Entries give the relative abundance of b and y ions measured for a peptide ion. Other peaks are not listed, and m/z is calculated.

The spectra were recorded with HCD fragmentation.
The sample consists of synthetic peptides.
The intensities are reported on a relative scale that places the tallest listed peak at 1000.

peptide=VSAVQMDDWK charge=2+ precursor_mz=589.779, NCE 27
[822.345, 1000](y6) [992.451, 718](y8)
[1079.483, 625](y9) [694.286, 570](y5)
[258.145, 532](b3) [921.413, 519](y7)
[333.192, 455](y2) [187.108, 440](b2)
[563.246, 212](y4) [357.213, 198](b4)
[461.210, 158](y7^2) [411.676, 133](y6^2)
[448.219, 125](y3) [147.113, 106](y1)
[485.272, 101](b5) [540.245, 68](y9^2)
[496.729, 52](y8^2) [846.366, 48](b8)
[616.312, 20](b6) [731.339, 11](b7)

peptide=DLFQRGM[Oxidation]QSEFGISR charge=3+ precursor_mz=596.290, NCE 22
[779.875, 1000](y13^2) [708.367, 525](y6)
[706.341, 433](y12^2) [579.325, 388](y5)
[229.118, 341](b2) [432.257, 227](y4)
[642.312, 194](y11^2) [604.772, 146](b10^2)
[496.735, 145](b8^2) [795.400, 141](y7)
[540.251, 101](b9^2) [660.346, 99](b5)
[376.187, 87](b3) [564.261, 74](y10^2)
[836.417, 73](y14^2) [432.705, 58](b7^2)
[262.151, 48](y2) [717.368, 48](b6)
[864.403, 43](b7) [290.166, 40](y5^2)
[375.235, 40](y3) [175.119, 31](y1)
[462.233, 28](y8^2)

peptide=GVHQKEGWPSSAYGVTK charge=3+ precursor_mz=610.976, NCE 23
[455.237, 1000](y9^2) [909.468, 528](y9)
[461.730, 525](b8^2) [922.453, 406](b8)
[812.415, 182](y8) [769.386, 175](y14^2)
[510.257, 173](b9^2) [725.383, 144](y7)
[837.915, 114](y15^2) [294.156, 102](b3)
[553.773, 93](b10^2) [792.384, 67](b15^2)
[248.160, 53](y2) [638.351, 49](y6)
[422.215, 44](b4) [705.357, 43](y13^2)
[567.314, 38](y5) [597.289, 36](b11^2)
[548.277, 36](y10^2) [147.113, 35](y1)
[632.807, 34](b12^2) [842.908, 34](b16^2)
[679.352, 31](b6) [742.849, 29](b14^2)
[157.097, 28](b2) [736.374, 24](b7)
[550.310, 14](b5) [404.250, 12](y4)
[340.180, 8](b6^2)

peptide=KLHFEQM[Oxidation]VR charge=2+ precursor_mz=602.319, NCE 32
[481.729, 1000](y7^2) [825.392, 445](y6)
[678.324, 232](y5) [962.451, 164](y7)
[538.271, 148](y8^2) [379.245, 139](b3)
[175.119, 126](y1) [242.186, 73](b2)
[549.281, 66](y4) [526.314, 39](b4)
[1075.535, 38](y8) [655.356, 28](b5)
[421.223, 23](y3) [274.187, 21](y2)